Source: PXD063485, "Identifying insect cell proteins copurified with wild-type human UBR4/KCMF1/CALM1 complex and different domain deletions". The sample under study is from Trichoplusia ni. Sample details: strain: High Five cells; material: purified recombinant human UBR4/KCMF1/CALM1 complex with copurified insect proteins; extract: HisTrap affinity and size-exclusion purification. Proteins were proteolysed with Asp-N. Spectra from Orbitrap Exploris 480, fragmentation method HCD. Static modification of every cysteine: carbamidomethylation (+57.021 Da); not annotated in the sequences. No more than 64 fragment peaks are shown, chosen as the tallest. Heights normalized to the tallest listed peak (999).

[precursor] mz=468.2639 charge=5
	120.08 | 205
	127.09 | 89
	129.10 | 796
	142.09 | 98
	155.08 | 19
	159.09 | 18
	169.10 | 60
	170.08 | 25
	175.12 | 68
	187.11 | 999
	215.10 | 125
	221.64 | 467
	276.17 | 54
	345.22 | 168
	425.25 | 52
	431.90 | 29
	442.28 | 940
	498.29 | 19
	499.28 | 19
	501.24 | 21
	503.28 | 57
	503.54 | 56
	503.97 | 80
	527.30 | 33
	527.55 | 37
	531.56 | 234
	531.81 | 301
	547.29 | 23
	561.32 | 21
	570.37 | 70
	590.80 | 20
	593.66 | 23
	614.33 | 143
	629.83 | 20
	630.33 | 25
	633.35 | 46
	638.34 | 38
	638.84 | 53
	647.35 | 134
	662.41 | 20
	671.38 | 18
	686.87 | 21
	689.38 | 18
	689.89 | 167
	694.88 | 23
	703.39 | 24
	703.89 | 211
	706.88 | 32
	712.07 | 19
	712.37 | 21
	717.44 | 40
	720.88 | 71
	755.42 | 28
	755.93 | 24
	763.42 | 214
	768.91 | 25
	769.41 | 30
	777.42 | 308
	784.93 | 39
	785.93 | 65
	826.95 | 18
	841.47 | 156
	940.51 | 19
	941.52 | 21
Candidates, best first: {"DVLQRTDWHRISIFKPGLR": "99%"}
Matched intensity: 47% | Bond coverage: 8 of 18 | Source protein: Single-stranded DNA-binding protein, mitochondrial (LOC113508427, A0A7E5X262) | Neutral mass: 2336.283 Da | Order taken from the database: D1-V2, L3-D7, H9-I13, G17-L18
Peak assignments:
	120.08 | 205 immonium F
	127.09 | 89 internal-PG-CO
	129.10 | 796 ?
	142.09 | 98 ?
	155.08 | 19 internal-PG
	159.09 | 18 immonium W
	169.10 | 60 ?
	170.08 | 25 ?
	175.12 | 68 y1
	187.11 | 999 a2
	215.10 | 125 b2
	221.64 | 467 y4++
	276.17 | 54 internal-FK
	345.22 | 168 y3
	425.25 | 52 y4-NH3
	431.90 | 29 ?
	442.28 | 940 y4
	498.29 | 19 ?
	499.28 | 19 ?
	501.24 | 21 internal-QRTD
	503.28 | 57 ?
	503.54 | 56 ?
	503.97 | 80 y12+++
	527.30 | 33 ?
	527.55 | 37 ?
	531.56 | 234 ?
	531.81 | 301 ?
	547.29 | 23 ?
	561.32 | 21 ?
	570.37 | 70 y5
	590.80 | 20 ?
	593.66 | 23 ?
	614.33 | 143 ?
	629.83 | 20 ?
	630.33 | 25 ?
	633.35 | 46 ?
	638.34 | 38 ?
	638.84 | 53 ?
	647.35 | 134 ?
	662.41 | 20 y11++
	671.38 | 18 ?
	686.87 | 21 ?
	689.38 | 18 ?
	689.89 | 167 ?
	694.88 | 23 ?
	703.39 | 24 ?
	703.89 | 211 ?
	706.88 | 32 ?
	712.07 | 19 ?
	712.37 | 21 ?
	717.44 | 40 y6
	720.88 | 71 ?
	755.42 | 28 ?
	755.93 | 24 ?
	763.42 | 214 ?
	768.91 | 25 ?
	769.41 | 30 ?
	777.42 | 308 ?
	784.93 | 39 ?
	785.93 | 65 ?
	826.95 | 18 ?
	841.47 | 156 ?
	940.51 | 19 ?
	941.52 | 21 ?